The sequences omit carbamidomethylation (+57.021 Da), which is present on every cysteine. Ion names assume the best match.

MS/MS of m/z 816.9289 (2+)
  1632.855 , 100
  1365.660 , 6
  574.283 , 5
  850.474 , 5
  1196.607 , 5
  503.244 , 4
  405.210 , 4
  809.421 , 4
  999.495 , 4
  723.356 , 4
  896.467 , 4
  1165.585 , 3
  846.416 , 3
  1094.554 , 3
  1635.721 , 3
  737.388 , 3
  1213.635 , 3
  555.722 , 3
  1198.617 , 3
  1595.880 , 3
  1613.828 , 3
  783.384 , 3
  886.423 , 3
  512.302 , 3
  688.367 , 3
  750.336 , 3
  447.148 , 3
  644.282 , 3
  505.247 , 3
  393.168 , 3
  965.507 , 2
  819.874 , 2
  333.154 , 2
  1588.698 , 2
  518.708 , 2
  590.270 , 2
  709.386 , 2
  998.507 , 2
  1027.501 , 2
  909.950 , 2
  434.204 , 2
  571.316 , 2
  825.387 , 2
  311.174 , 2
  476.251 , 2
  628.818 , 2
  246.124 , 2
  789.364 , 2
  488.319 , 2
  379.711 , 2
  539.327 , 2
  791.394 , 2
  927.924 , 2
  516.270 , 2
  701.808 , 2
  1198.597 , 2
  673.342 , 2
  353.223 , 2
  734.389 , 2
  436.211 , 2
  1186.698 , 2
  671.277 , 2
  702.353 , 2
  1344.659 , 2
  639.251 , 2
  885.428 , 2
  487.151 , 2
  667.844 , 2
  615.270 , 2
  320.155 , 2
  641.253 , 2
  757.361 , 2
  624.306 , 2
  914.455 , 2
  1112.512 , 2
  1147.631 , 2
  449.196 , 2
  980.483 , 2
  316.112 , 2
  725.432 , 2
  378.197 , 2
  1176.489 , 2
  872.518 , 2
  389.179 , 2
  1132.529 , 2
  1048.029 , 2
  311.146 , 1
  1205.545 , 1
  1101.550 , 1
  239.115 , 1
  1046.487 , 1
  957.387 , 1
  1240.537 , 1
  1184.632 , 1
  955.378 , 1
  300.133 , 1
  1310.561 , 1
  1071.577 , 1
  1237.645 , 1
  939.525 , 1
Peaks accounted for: none
Putative peptide: none found

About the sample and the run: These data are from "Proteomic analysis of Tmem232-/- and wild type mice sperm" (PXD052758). Organism(s): Mus musculus. Experimental condition: material: sperm from caudal epididymis; time: 8 weeks old; multiplexed genotypes: Tmem232 knockout and wild type. Proteolysis was carried out with trypsin. Instrument used: timsTOF Pro. Fragments with a clear isotope pattern were recalculated as singly charged ions.